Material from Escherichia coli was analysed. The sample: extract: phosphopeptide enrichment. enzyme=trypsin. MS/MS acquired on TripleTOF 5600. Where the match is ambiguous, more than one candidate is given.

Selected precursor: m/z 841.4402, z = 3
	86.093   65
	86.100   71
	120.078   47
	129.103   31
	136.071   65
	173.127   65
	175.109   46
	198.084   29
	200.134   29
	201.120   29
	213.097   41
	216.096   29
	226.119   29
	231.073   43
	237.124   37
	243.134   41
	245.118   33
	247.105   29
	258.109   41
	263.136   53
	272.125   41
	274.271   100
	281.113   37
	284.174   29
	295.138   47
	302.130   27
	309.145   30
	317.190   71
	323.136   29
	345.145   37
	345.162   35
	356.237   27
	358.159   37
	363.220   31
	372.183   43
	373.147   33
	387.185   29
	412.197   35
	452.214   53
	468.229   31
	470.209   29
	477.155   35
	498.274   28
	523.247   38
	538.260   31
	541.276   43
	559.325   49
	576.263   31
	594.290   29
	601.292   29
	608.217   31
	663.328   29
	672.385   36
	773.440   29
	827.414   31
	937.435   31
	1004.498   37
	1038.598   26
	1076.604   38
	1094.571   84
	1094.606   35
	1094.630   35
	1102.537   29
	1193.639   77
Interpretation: SIDGPAAFIETNIVGTYTLLEAAR
Estimated confidence: 90%
Alternatives: none
Formula: C113H180N28O37 | Intensity explained: 28% | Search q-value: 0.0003 | Protein: dTDP-glucose 4,6-dehydratase 2 (rffG, P27830) | Measured neutral mass: 2521.299 Da
Assignments: 86.093 imm. L/I | 120.078 imm. F | 173.127 a2 | 201.120 b2 | 317.190 y3 | 452.214 b5-H2O | 523.247 b6-H2O | 559.325 y5 | 594.290 b7-H2O | 672.385 y6 | 773.440 y7 | 1094.571 y10 | 1102.537 b11 | 1193.639 y11